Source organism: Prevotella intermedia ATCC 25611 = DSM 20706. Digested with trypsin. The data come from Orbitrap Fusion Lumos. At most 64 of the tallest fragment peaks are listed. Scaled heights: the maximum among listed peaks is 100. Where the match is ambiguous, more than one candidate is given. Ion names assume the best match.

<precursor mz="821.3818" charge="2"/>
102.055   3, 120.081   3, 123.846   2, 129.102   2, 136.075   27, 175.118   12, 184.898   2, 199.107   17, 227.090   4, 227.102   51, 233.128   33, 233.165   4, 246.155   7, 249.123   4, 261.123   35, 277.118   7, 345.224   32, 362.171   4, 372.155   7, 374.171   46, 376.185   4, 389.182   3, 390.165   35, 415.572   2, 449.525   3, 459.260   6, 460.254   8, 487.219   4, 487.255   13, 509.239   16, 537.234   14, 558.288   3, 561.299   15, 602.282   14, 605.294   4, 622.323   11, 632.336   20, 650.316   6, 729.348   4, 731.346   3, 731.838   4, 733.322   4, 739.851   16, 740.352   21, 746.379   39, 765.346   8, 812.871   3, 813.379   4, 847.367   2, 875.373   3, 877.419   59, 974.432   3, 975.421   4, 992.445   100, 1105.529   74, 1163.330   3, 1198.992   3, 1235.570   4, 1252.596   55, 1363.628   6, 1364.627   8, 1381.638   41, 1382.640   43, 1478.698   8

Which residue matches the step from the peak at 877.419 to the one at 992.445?
Between the peaks lies a gap of 115.026, matching aspartate (D), for which the residue mass is 115.027.

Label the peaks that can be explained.
992.45	y9
1105.53	y10
877.42	y8
1252.60	y11
227.10	internal PE
374.17	internal PEF
1382.64	y12 isotope
1381.64	y12
746.38	y7
390.17	b3
261.12	b2
233.13	a2
345.22	y3
136.08	imm Y
740.35	y13++ isotope
632.34	y6
199.11	internal PE-CO
739.85	y13++
509.24	a4
561.30	y5
537.23	b4
602.28	internal PEFLD
487.26	internal PEFL
175.12	y1
622.32	a5
765.35	b6
460.25	y4
1364.63	y12-H2O isotope
1478.70	y13
277.12	internal EF
372.16	b3-H2O
246.16	y2
1363.63	y12-H2O
650.32	b5
362.17	a3
975.42	y9-NH3
729.35	y7-NH3
249.12	internal EF-CO
376.19	internal FLD
1235.57	y11-NH3
733.32	internal PEFLDM
813.38	prec-NH3++ isotope
974.43	y9-H2O
102.06	imm E
812.87	prec-NH3++
120.08	imm F

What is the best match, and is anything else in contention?
YPEFLDMNATDVAR, firm, 99%